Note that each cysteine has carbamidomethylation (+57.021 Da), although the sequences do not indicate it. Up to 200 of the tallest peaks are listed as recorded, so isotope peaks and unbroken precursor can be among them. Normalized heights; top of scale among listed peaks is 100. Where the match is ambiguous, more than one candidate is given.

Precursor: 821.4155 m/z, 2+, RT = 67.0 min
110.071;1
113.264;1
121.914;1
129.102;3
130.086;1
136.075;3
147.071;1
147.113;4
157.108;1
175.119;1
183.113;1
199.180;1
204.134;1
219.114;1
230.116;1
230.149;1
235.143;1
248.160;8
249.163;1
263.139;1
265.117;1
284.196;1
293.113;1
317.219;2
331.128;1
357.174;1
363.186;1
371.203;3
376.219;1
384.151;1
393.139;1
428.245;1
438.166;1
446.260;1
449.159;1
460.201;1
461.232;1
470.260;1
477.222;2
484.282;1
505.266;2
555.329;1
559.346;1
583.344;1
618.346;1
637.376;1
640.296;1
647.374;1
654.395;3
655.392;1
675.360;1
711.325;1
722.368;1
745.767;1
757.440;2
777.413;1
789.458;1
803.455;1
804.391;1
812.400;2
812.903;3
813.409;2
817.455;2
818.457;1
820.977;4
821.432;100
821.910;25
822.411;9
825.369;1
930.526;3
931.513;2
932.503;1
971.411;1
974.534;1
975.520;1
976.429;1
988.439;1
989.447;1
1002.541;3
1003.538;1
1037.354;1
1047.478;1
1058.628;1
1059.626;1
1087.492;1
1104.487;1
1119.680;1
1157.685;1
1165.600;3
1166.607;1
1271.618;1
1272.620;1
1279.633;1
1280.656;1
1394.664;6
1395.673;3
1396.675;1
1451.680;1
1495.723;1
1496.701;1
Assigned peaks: y1 +K 147.113, y2 +T 248.160, y3 +D 363.186, y4 +N 477.222, y5 +Y 640.296, y6 +A 711.325, y7 +N 825.369, y8 +Y 988.439, y9 +V 1087.492, y11 +LA 1271.618, b3 +RVD 371.203, b4 +L 484.282, b5 +A 555.329, b6 +V 654.395, b7 +Y 817.455, b8 +N 931.513, b9 +A 1002.541, b10 +Y 1165.600, b11 +N 1279.633, b12 +D 1394.664, b13 +T 1495.723, y1-H2O 129.102, y1-NH3 130.086, y2-H2O 230.149, y4-NH3 460.201, y8-NH3 971.411, b6-NH3 637.376, a7 789.458, a9 974.534, prec-H2O++ 812.400, prec-NH3++ 812.903, internal-VY-CO 235.143, internal-VY 263.139, internal-LAV 284.196, internal-YND 393.139, imm(Y) 136.075, y2 iso1 249.163, prec-NH3++ iso1 813.409, b7 iso1 818.457, y8 iso1 989.447, b9 iso1 1003.538, b10 iso1 1166.607, y11 iso1 1272.620, b12 iso1 1395.673, b12 iso2 1396.675
Assignment: RVDLAVYNAYNDTK
Confidence: secure
Other candidates: n/a
Explained intensity: 29%; Cleavages seen: 11 of 13; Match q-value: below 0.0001; Neutral mass: 1640.816 Da; Order not shown by the fragments: R1-D3

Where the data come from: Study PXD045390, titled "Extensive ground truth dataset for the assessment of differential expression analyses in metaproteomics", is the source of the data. For digestion, trypsin was used. Spectra were acquired by HCD fragmentation; the instrument was Orbitrap Exploris 480.